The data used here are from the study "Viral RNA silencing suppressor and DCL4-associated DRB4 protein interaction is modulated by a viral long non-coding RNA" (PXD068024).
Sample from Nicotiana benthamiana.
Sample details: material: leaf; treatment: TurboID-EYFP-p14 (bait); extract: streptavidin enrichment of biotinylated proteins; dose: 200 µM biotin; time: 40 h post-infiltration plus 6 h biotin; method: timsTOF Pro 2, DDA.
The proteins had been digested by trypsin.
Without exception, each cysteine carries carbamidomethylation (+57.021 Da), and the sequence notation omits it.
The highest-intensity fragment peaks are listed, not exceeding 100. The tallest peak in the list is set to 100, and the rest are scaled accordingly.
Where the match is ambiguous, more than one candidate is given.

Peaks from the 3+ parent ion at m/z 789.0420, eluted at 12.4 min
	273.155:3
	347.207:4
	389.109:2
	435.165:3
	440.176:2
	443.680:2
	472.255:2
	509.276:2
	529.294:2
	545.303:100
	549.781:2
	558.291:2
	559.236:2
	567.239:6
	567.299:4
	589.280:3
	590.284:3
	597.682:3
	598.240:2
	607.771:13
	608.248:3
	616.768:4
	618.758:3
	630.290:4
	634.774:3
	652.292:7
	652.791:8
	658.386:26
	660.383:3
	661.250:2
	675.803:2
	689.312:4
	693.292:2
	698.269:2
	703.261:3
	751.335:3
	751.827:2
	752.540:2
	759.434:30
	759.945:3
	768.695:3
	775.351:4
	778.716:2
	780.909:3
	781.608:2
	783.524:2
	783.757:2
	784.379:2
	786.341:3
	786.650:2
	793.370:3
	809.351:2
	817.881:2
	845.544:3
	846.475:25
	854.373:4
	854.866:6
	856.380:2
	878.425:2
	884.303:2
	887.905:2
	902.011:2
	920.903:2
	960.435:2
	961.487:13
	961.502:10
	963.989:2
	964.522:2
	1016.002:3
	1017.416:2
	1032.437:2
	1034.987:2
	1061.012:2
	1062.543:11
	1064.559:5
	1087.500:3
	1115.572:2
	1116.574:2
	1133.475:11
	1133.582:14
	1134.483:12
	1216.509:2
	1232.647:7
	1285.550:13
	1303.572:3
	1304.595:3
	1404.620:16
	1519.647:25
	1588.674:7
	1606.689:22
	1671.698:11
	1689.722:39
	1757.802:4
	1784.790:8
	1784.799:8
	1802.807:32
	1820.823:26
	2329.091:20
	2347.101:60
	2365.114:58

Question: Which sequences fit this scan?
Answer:
* DNSSEQNKETVATDSTLPTTAR (prob. 0.99)

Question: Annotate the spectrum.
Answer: y3 347.207, y5 545.303, y5++ 273.155, y6 658.386, y7 759.434, y8 846.475, y9 961.502, y10 1062.543, y11 1133.582, y11++ 567.299, y12 1232.647, b6 661.250, b9 1032.437, b10 1133.475, b10++ 567.239, b11++ 616.768, b12 1303.572, b12++ 652.292, b13 1404.620, b14 1519.647, b15 1606.689, b16++ 854.373, b17 1820.823, y9-H2O++ 472.255, y11-H2O 1115.572, y11-NH3 1116.574, y11-H2O++ 558.291, y19-H2O++ 1016.002, b8-NH3++ 443.680, b11-H2O++ 607.771, b11-NH3++ 608.248, b12-H2O 1285.550, b14-H2O++ 751.335, b14-NH3++ 751.827, b15-H2O 1588.674, b16-H2O 1689.722, b17-H2O 1802.807, b21-NH3++ 1087.500, precursor 2365.114, b12++ M+1 652.791, b10 M+1 1134.483

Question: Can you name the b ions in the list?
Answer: b6, b9, b10, b11, b12, b13, b14, b15, b16 and b17.

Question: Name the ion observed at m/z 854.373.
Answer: Ion: b16++. m/z: 854.373. Corresponds to the first 16 residues (DNSSEQNKETVATDST), charge 2+.

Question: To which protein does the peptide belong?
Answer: Clustered mitochondria protein isoform X1 (LOC104238675, A0A1U7XKJ6, Nicotiana sylvestris), residues 1392 to 1413 (not unique: other genes encoding it, 2).